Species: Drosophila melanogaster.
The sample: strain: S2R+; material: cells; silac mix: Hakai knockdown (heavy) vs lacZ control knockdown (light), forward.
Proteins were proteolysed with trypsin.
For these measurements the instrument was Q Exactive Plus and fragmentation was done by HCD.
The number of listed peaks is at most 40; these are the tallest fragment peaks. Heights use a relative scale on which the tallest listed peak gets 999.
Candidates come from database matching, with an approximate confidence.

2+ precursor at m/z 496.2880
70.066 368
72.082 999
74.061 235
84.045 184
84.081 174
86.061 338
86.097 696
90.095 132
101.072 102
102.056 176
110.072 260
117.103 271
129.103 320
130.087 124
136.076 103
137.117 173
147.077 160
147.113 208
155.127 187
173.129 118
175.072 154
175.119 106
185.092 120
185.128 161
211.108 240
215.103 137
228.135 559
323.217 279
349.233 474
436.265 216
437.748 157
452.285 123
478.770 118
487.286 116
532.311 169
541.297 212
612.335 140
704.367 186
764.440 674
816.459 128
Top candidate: VQTQVSPPK[Label:13C(6)15N(2)]
Estimated confidence: 0.99
Competing matches: none close
Modifications: a heavy SILAC label on K9 | Error: +2.5 ppm | Cleavages seen: 4 of 8 | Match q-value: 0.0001 | Protein match: RNA polymerase II-associated protein 3 (spag, Q86PC1) | Residues: 369-377 | Observed mass: 990.561 Da | Stretches of unproven order: V1-Q2, T3-V5
Peak annotations:
72.082 → imm(V)
764.440 → y7
228.135 → b2
349.233 → y3
70.066 → imm(P)
211.108 → b2-NH3
74.061 → imm(T)
436.265 → y4
155.127 → y1
84.045 → imm(Q-NH3)
137.117 → y1-H2O
437.748 → y8-H2O++
185.092 → internal SP
487.286 → prec-H2O++
101.072 → imm(Q)